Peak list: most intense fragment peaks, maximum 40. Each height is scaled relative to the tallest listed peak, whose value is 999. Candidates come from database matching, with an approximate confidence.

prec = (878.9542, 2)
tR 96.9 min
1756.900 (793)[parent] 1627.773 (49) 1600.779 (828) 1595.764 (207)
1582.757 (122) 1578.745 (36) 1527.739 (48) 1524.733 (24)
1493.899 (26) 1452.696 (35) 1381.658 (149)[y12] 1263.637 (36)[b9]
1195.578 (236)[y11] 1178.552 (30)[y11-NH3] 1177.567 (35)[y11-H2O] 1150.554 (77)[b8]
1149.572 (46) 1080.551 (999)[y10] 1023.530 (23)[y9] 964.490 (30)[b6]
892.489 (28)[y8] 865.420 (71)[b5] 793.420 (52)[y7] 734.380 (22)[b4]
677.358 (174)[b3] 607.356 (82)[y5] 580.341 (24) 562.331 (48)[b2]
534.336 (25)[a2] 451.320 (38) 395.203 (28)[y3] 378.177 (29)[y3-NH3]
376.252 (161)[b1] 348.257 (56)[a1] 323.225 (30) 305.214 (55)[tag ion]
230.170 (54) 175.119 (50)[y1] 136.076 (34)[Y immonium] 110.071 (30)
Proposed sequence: (+304.21)-AWN(+0.98)GMVGELVYGR
How sure: near certain
Also possible: none
Error: -0.0 ppm | Bonds covered: 10 of 12 | Species: Rattus norvegicus

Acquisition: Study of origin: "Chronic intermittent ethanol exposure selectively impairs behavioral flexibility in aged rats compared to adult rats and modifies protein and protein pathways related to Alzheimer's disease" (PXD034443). The material is from Rattus norvegicus. The sample: material: hippocampus; time: young adult (8 weeks old at start); tmt mix: ethanol gavage and water gavage rats; fraction: 4. The protease used was trypsin. The data come from Q Exactive HF.